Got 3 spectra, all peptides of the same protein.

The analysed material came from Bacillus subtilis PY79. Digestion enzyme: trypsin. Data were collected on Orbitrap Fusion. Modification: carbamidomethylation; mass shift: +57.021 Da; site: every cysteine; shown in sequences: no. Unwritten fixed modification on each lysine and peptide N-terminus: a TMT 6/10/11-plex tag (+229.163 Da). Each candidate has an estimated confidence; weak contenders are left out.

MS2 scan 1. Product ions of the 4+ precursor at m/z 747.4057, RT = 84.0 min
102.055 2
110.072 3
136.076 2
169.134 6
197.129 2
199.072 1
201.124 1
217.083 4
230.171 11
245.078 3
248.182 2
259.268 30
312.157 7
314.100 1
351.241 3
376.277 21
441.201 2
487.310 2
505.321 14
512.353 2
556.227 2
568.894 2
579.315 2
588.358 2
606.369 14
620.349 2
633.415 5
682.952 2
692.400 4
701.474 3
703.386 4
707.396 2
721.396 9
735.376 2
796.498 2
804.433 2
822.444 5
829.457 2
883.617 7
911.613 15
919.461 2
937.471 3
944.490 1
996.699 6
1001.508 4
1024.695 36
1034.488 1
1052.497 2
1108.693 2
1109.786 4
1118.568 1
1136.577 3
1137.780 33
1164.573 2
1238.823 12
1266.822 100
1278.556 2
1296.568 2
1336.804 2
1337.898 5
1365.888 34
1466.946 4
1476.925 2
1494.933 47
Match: NKPILLEVEPVDEDDTDTEK (near certain)
Fragment annotation: {"y1": 376.28, "y2": 505.32, "y3": 606.37, "y4": 721.40, "y5": 822.44, "y6": 937.47, "y7": 1052.50, "y9": 1296.57, "b2": 701.47, "b2++": 351.24, "b4": 911.61, "b5": 1024.70, "b6": 1137.78, "b7": 1266.82, "b8": 1365.89, "b9": 1494.93, "b10++": 796.50, "y2-H2O": 487.31, "y3-H2O": 588.36, "y4-H2O": 703.39, "y5-H2O": 804.43, "y6-H2O": 919.46, "y7-H2O": 1034.49, "y9-H2O": 1278.56, "b9-H2O": 1476.93, "a4": 883.62, "a5": 996.70, "a6": 1109.79, "a7": 1238.82, "a8": 1337.90, "a9": 1466.95, "internal PV-CO": 169.13, "internal PV": 197.13, "internal DT-H2O": 199.07, "internal DT": 217.08, "internal DE": 245.08, "internal PVD": 312.16, "internal EPVD": 441.20, "internal PVDED": 556.23, "imm. E": 102.06, "intact tag": 230.17}

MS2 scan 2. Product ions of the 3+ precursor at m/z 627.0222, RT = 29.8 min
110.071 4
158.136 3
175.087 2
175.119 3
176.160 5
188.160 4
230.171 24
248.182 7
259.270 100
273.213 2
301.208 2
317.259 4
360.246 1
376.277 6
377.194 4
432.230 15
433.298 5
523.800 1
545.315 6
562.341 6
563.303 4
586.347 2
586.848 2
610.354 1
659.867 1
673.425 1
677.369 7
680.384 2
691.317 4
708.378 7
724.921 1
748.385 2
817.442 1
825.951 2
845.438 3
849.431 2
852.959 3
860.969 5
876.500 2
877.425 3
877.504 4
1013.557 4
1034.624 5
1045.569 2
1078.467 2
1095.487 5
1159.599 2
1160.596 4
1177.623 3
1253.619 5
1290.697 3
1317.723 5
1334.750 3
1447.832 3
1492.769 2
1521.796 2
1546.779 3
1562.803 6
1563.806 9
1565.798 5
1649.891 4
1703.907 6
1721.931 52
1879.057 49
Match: SDIYHKDEGK (near certain)
Fragment annotation: {"y1": 376.28, "y2": 433.30, "y3": 562.34, "y4": 677.37, "y5": 1034.62, "y6++": 586.35, "y7": 1334.75, "y8": 1447.83, "b2": 432.23, "b3": 545.32, "b4": 708.38, "b5": 845.44, "b7": 1317.72, "a4": 680.38, "a5": 817.44, "parent": 1879.06, "imm. H": 110.07, "intact tag": 230.17, "y6++ M+1": 586.85}

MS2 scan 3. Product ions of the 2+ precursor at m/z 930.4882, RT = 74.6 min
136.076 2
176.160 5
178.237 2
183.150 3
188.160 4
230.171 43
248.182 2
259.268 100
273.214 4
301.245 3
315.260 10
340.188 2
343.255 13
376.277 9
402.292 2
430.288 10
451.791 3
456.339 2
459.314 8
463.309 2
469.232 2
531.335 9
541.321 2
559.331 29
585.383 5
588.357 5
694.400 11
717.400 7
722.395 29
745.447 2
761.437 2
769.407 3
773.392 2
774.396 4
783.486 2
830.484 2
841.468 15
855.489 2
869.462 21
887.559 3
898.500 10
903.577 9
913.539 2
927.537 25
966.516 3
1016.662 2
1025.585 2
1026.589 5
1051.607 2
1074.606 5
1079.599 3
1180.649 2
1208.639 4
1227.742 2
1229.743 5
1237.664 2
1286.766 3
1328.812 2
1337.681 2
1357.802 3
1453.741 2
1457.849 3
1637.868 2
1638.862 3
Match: LSEYFPIEEM[+15.9949]K (very likely)
Fragment annotation: {"y1": 376.28, "b1": 343.26, "b2": 430.29, "b3": 559.33, "b4": 722.40, "b5": 869.46, "b6": 966.52, "b7": 1079.60, "b8": 1208.64, "b9": 1337.68, "y2-CH4SO": 459.31, "y3-CH4SO": 588.36, "y4-CH4SO": 717.40, "y5-CH4SO": 830.48, "y6-CH4SO": 927.54, "y7-CH4SO": 1074.61, "y8-CH4SO": 1237.66, "y10-CH4SO": 1453.74, "b3-H2O": 541.32, "a1": 315.26, "a2": 402.29, "a3": 531.34, "a4": 694.40, "a5": 841.47, "a7": 1051.61, "a8": 1180.65, "parent-CH4SO++": 898.50, "internal PIE": 340.19, "internal PIEE": 469.23, "imm. Y": 136.08, "intact tag": 230.17}

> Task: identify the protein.
Putative acetyltransferase YjbC (yjbC, O31601).

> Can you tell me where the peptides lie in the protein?
LSEYFPIEEMK (7-17), SDIYHKDEGK (30-39), NKPILLEVEPVDEDDTDTEK (80-99).

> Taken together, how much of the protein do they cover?
Sequence coverage is 21% (41 of 192 residues).